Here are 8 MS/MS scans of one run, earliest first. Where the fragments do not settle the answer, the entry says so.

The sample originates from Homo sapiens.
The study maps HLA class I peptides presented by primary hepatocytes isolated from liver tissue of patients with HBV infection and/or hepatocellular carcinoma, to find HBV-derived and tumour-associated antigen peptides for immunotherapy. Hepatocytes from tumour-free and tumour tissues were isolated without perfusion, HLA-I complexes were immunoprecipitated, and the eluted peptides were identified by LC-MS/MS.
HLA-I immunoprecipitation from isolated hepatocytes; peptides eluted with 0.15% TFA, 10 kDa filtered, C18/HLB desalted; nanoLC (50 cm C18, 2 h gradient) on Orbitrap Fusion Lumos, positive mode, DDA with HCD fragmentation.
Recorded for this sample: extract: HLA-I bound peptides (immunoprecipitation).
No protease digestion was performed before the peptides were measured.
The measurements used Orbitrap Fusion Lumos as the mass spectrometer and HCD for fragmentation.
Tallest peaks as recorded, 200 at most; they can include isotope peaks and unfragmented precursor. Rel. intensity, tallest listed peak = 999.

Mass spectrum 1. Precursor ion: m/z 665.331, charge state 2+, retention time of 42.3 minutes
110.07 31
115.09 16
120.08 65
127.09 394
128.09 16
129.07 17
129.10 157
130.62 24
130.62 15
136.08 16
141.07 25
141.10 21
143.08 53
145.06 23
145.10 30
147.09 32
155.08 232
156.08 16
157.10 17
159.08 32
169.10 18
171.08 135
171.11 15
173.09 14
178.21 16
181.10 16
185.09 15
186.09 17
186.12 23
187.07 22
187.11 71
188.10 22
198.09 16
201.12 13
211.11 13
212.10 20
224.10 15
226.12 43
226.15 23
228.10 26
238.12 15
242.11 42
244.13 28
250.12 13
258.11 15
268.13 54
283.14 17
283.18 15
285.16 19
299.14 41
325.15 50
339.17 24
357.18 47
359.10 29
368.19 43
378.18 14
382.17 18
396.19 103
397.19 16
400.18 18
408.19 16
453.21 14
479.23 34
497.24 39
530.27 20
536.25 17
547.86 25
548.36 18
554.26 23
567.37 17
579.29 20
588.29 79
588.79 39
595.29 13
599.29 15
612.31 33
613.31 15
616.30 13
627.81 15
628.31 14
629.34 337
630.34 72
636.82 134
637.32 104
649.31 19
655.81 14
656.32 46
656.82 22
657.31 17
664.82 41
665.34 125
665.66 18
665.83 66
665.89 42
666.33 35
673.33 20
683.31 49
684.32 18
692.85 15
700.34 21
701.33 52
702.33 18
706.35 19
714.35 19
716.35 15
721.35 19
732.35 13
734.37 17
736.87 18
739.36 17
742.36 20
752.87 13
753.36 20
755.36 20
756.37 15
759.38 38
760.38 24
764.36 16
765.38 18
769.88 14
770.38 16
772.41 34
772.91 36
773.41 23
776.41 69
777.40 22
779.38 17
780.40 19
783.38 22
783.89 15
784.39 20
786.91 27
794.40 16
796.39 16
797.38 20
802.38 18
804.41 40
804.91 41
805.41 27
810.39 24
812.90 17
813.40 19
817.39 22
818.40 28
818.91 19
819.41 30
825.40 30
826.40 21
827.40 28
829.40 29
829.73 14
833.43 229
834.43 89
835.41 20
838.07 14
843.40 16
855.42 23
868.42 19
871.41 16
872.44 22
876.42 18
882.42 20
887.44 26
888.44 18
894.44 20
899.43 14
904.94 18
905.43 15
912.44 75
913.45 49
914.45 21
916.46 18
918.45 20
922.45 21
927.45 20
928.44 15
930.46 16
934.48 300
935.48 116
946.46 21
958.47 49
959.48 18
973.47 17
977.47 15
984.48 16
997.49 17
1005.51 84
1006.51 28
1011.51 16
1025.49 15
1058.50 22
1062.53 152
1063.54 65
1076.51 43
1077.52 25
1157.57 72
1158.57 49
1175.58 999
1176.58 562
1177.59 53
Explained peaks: -
Peptide matches: no peptide assigned

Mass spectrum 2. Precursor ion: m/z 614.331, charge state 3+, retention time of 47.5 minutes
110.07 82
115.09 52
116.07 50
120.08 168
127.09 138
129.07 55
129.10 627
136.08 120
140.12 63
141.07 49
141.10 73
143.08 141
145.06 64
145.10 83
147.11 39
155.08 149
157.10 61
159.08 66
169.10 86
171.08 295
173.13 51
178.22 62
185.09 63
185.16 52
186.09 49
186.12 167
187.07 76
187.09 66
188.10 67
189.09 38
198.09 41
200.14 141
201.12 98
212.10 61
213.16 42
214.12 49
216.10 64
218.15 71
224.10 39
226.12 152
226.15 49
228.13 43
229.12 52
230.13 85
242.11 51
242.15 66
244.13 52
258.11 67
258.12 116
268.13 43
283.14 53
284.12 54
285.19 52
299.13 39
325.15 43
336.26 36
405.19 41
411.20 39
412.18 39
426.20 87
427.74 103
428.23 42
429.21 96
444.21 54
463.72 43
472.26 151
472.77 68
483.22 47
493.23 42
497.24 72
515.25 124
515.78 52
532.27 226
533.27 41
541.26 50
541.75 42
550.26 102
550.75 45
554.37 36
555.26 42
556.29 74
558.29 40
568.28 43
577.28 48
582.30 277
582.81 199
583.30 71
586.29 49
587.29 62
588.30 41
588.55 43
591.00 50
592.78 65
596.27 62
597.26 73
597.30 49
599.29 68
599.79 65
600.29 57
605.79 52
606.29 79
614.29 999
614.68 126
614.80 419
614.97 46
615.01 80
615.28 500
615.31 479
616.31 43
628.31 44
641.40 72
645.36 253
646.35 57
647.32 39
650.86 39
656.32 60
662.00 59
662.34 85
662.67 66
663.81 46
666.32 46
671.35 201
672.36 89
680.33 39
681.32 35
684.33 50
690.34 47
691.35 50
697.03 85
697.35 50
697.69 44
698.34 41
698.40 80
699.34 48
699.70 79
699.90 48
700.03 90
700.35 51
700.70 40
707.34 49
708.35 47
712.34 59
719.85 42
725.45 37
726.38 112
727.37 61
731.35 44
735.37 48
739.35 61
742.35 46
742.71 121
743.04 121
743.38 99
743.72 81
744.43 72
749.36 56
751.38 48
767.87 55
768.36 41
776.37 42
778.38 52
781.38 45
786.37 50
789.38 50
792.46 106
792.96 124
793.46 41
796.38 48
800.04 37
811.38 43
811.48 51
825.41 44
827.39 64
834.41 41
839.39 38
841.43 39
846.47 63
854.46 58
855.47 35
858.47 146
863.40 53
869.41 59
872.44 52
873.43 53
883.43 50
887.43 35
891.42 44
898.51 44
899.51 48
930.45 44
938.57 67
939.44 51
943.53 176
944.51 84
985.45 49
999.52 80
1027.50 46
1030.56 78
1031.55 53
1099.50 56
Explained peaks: -
Peptide matches: not identified

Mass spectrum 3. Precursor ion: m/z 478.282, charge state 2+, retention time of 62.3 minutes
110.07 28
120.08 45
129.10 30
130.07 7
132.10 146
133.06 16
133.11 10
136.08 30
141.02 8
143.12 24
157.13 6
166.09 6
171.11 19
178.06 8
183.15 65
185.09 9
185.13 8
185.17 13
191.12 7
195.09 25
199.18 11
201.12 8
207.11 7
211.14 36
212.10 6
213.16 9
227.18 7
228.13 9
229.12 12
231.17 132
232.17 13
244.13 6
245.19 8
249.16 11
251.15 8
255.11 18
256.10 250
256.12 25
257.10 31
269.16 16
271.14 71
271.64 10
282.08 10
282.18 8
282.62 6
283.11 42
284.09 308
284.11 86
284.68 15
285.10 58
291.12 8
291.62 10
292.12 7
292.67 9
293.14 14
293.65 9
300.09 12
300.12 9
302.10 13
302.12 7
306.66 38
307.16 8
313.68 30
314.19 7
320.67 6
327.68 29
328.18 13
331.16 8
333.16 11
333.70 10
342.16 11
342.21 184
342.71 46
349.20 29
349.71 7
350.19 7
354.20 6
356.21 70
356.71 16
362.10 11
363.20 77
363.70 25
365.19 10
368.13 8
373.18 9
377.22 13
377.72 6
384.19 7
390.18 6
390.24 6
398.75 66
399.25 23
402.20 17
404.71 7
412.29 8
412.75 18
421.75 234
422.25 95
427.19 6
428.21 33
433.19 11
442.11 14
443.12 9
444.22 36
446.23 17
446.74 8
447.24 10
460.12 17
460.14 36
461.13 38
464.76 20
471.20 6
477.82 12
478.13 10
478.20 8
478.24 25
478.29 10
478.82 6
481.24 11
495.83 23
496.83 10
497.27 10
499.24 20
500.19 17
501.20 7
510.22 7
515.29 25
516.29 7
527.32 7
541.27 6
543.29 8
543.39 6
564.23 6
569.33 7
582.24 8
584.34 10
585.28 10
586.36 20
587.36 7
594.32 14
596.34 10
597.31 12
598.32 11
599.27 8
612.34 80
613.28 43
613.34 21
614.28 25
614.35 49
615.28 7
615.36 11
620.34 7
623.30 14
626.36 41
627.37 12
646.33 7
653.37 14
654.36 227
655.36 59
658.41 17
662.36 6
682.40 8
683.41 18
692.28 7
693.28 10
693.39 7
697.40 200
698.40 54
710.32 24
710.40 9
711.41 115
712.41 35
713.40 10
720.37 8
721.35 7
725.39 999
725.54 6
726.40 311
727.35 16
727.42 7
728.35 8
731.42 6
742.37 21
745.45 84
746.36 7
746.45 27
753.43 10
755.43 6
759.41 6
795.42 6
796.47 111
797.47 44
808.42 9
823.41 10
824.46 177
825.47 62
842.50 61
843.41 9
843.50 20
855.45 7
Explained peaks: y1 +L = 132.10 | y2 +V = 231.17 | b3 +TRD = 373.18 | b4 +A = 444.22 | b5 +P = 541.27 | b5 2+ = 271.14 | b6 +L = 654.36 | b6 2+ = 327.68 | b7 +A = 725.39 | b7 2+ = 363.20 | b8 +V = 824.46 | y2-H2O = 213.16 | b4-NH3 = 427.19 | b7-H2O 2+ = 354.20 | a6 = 626.36 | a7 = 697.40 | a8 = 796.47 | internal APL = 282.18 | y1 isotope = 133.11 | y2 isotope = 232.17 | b5 2+ isotope = 271.64 | b6 2+ isotope = 328.18 | b7 2+ isotope = 363.70 | a6 isotope = 627.37 | b6 isotope = 655.36 | a7 isotope = 698.40 | b7 isotope = 726.40 | a8 isotope = 797.47 | b8 isotope = 825.47
Peptide matches:
  TRDAPLAVL (confidence 85%)
Mods: none
Chemical formula: C42H74N12O13
Looks chimeric with: LPSDKALVL/2 at m/z 478.29, with b2 = 211.14 | y5 = 543.39 | b6 = 612.34 | y6 = 658.41 | y7 = 745.45 | y8 = 842.50

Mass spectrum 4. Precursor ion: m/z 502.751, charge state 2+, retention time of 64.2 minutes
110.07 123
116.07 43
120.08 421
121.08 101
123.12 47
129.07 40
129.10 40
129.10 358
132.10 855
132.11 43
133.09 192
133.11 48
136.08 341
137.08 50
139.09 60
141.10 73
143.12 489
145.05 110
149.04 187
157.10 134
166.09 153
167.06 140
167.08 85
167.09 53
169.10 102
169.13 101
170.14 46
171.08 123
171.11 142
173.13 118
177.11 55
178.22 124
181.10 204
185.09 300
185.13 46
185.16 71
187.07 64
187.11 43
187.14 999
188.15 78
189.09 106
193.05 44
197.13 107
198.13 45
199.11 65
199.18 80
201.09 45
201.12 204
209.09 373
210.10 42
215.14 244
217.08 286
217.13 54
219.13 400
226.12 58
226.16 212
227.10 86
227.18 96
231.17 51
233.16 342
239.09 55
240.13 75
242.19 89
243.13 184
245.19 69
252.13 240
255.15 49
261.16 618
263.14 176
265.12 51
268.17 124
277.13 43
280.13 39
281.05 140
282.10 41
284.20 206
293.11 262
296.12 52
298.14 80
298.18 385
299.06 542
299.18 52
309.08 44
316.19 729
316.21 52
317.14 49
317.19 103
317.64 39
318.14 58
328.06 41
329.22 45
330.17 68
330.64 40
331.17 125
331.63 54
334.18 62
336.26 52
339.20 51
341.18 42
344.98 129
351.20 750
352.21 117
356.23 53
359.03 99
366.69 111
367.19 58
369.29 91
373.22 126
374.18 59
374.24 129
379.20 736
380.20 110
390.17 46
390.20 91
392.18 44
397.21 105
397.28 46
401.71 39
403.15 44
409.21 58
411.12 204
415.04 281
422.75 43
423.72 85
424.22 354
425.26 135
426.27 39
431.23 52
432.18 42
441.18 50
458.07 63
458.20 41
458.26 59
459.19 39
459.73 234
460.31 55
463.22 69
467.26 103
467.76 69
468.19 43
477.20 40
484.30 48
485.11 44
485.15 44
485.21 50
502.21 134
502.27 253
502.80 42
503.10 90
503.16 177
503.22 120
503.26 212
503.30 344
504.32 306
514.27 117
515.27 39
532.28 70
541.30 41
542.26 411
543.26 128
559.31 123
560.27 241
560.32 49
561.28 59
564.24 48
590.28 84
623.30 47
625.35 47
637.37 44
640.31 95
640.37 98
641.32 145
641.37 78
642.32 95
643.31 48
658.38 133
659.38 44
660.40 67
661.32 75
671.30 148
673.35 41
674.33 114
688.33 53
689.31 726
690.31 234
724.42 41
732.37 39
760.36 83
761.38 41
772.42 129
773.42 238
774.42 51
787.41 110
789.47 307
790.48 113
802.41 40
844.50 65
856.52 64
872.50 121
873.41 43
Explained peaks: y1 +L = 132.10 | y2 +S = 219.13 | y3 +P = 316.19 | b2 +EP = 227.10 | b3 +A = 298.14 | b4 +V = 397.21 | b5 +Y = 560.27 | b6 +E = 689.31 | b8 +PS = 873.41 | y2-H2O = 201.12 | y3-H2O = 298.18 | y5-H2O = 590.28 | b2-H2O = 209.09 | b3-H2O = 280.13 | b4-H2O = 379.20 | b5-H2O = 542.26 | b6-H2O = 671.30 | a2 = 199.11 | a5 = 532.28 | a6 = 661.32 | internal PAV = 268.17 | internal AVY = 334.18 | internal YEP = 390.17 | internal VYE = 392.18 | internal PAVY = 431.23 | internal AVYE = 463.22 | internal YEPS = 477.20 | imm. Y = 136.08 | y1 isotope = 133.11 | imm. Y isotope = 137.08 | b2-H2O isotope = 210.10 | y3-H2O isotope = 299.18 | y3 isotope = 317.19 | b4-H2O isotope = 380.20 | b5-H2O isotope = 543.26 | b5 isotope = 561.28 | b6 isotope = 690.31
Peptide matches:
  EPAVYEPSL (confidence 98%)
Mods: none
Chemical formula: C46H69N9O16

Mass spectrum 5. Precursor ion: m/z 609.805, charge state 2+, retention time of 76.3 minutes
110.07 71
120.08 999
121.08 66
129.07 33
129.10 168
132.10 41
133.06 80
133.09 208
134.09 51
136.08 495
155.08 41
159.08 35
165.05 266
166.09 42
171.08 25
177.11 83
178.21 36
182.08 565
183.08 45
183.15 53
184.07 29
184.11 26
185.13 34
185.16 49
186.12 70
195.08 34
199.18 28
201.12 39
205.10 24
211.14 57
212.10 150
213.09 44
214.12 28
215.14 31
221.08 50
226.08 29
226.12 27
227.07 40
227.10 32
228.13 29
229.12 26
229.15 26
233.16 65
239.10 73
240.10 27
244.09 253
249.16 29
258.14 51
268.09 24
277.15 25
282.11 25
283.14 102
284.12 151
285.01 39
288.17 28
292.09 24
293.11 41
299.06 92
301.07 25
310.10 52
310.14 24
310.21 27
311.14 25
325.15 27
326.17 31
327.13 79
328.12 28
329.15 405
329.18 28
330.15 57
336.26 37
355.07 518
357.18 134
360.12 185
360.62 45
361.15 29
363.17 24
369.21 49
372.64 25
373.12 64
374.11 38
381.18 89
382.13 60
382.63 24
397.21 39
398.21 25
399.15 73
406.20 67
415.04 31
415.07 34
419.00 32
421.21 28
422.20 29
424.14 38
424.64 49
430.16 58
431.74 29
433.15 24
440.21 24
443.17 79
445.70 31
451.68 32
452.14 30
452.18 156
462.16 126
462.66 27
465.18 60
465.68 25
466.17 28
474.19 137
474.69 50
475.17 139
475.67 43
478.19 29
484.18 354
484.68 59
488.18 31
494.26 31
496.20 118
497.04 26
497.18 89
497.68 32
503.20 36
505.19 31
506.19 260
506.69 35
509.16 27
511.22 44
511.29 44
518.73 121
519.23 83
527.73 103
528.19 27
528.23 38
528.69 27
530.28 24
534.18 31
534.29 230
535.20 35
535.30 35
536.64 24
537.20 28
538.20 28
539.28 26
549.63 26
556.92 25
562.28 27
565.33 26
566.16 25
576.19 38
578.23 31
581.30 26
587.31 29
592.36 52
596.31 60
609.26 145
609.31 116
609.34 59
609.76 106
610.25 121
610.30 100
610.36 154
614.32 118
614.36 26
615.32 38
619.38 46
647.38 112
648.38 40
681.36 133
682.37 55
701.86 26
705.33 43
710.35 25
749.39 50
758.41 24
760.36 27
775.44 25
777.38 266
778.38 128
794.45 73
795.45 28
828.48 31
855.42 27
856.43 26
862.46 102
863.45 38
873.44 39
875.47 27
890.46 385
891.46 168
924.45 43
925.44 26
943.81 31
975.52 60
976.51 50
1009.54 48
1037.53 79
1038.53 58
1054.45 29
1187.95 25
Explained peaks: y1 +Y = 182.08 | y2 +F = 329.15 | y7 = 975.52 | b2 +DQ = 244.09 | b3 +L = 357.18 | b5 +KE = 614.32 | b6 +Y = 777.38 | b7 +L = 890.46 | b8 +F = 1037.53 | y2-H2O = 311.14 | b2-H2O = 226.08 | b2-NH3 = 227.07 | b5-H2O = 596.31 | b7-NH3 = 873.44 | a3 = 329.18 | a6 = 749.39 | a7 = 862.46 | a8 = 1009.54 | internal EYL = 406.20 | internal KEY = 421.21 | internal LKEY = 534.29 | imm. F = 120.08 | imm. Y = 136.08 | imm. F isotope = 121.08 | y1 isotope = 183.08 | y2 isotope = 330.15 | internal LKEY isotope = 535.30 | b5 isotope = 615.32 | b6 isotope = 778.38 | b7 isotope = 891.46 | b8 isotope = 1038.53
Peptide matches:
  DQLKEYLFY (confidence 95%)
Mods: none
Chemical formula: C59H83N11O17

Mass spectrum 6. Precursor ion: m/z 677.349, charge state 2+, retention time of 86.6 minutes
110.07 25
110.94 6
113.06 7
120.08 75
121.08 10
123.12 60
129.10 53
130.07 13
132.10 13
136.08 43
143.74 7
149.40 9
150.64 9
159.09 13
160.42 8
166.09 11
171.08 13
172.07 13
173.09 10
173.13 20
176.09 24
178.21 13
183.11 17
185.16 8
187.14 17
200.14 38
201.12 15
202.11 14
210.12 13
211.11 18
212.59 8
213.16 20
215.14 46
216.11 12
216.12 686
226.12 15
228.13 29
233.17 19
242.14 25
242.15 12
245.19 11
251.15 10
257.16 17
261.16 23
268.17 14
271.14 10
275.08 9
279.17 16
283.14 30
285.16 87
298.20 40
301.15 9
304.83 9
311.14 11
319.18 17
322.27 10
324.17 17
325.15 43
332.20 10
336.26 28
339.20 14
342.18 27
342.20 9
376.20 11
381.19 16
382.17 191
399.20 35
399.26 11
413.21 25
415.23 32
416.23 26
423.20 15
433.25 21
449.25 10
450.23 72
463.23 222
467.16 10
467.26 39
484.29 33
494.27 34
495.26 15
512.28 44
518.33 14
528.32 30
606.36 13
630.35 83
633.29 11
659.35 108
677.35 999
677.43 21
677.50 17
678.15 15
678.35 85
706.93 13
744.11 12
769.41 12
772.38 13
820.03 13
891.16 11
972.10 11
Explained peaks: -
Peptide matches: no confident match

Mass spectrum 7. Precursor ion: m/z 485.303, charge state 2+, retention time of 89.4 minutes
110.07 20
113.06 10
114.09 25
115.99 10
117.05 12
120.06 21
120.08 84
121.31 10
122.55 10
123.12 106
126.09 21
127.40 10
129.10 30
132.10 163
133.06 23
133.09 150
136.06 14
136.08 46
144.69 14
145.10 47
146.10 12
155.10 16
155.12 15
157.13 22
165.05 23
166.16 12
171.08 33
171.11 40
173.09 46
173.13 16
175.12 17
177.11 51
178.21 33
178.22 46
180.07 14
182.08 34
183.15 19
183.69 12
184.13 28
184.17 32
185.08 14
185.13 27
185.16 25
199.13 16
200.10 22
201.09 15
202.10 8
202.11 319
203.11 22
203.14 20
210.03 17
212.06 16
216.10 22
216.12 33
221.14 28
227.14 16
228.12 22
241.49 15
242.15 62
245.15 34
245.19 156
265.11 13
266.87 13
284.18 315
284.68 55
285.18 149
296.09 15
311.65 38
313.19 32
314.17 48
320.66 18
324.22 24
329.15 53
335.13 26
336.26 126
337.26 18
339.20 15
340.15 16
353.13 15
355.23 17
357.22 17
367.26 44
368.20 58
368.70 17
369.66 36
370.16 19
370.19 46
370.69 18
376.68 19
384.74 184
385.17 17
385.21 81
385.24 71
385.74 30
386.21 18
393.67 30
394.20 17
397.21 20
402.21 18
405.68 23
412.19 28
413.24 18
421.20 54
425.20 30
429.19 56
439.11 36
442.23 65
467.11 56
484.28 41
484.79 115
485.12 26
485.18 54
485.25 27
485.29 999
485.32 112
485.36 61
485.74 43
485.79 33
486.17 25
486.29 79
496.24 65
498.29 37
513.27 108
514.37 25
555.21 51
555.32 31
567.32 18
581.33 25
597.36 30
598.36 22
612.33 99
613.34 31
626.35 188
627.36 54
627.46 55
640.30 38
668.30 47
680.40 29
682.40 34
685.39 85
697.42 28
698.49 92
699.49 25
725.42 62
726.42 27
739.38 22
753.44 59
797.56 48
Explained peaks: y1 +L = 132.10 | y2 +I = 245.19 | b2 +IQ = 242.15 | b3 +A = 313.19 | b4 +E = 442.23 | b5 +L = 555.32 | b6 +A = 626.35 | b7 +V = 725.42 | y1-H2O = 114.09 | b4-NH3 = 425.20 | a7 = 697.42 | b6 isotope = 627.36 | b7 isotope = 726.42
Peptide matches:
  IQAELAVIL (confidence 95%)
Mods: none
Chemical formula: C45H80N10O13

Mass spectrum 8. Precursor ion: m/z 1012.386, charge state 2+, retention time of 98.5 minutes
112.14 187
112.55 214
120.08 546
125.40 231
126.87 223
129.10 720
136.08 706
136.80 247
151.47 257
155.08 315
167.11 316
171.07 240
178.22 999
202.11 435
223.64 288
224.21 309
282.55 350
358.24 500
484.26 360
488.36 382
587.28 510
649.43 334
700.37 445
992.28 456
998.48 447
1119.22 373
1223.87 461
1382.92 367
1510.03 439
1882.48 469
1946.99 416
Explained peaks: -
Peptide matches: unknown